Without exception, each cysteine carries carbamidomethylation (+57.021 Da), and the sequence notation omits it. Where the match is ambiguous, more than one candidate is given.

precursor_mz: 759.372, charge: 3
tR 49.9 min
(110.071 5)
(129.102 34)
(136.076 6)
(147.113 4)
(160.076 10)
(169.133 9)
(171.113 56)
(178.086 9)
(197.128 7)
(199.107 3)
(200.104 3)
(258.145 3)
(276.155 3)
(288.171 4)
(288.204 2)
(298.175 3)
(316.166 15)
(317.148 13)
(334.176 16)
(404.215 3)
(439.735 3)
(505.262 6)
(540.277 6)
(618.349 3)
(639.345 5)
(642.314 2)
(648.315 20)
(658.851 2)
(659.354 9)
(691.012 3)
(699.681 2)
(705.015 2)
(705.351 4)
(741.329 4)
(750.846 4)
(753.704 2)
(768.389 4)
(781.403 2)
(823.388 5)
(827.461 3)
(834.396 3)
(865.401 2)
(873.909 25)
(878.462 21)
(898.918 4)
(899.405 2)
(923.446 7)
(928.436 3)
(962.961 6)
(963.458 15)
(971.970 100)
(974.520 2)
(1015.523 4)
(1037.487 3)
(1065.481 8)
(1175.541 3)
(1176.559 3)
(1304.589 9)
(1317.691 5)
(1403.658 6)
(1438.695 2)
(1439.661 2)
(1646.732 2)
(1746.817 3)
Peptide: (+42.01)-YKPVTNQVECHPYLTQEK (strong)
Formula: C101H154N26O32S
Monoisotopic mass: 2275.0943 Da
Share of listed intensity explained: 72%
Fragment assignments:
147.113 y1 +K
276.155 y2 +E
404.215 y3 +Q
505.262 y4 +T
618.349 y5 +L
781.403 y6 +Y
878.462 y7 +P
439.735 y7^2
1015.523 y8 +H
1175.541 y9 +C
1304.589 y10 +E
1403.658 y11 +V
823.388 y13^2 +NQ
1746.817 y14 +T
873.909 y14^2
923.446 y15^2 +V
971.970 y16^2 +P
648.315 y16^3
691.012 y17^3 +K
334.176 b2 +(+42.01)-YK
129.102 y1-H2O
258.145 y2-H2O
865.401 y14-NH3^2
962.961 y16-H2O^2
963.458 y16-NH3^2
316.166 b2-H2O
317.148 b2-NH3
928.436 b15-NH3^2
178.086 a1
753.704 prec-NH3^3
169.133 PV-CO internal
197.128 PV internal
298.175 PVT internal
540.277 PVTNQ internal
639.345 PVTNQV internal
110.071 imm H
136.076 imm Y

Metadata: The sample under study is from Homo sapiens. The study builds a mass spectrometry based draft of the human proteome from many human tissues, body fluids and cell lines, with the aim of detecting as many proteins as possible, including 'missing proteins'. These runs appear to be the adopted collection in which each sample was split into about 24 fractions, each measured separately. The protease used was trypsin. MS/MS fragmentation: HCD.